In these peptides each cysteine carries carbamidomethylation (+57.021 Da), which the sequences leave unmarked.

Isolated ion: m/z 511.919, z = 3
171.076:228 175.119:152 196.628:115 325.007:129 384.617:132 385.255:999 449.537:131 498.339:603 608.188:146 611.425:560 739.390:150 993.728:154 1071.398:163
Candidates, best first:
1. SDFDDDDIILPLR, 0.90
Mods: none
Matched intensity: 63%
Bond coverage: 4 of 12
From protein: Extracellular serine/threonine protein kinase CeFam20 (famk-1, Q9XTW2)
Residues: 395-407
Organism: Caenorhabditis elegans
Measured neutral mass: 1532.735 Da
Annotated peaks: y1 at 175.12; y3 at 385.26; y4 at 498.34; y5 at 611.43

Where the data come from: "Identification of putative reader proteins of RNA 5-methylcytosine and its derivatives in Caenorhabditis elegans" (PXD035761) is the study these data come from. Organism of origin: Caenorhabditis elegans. Digest: trypsin. Data were collected on Q Exactive. Processing: isotope clusters collapsed and converted to charge 1; other peaks left as measured.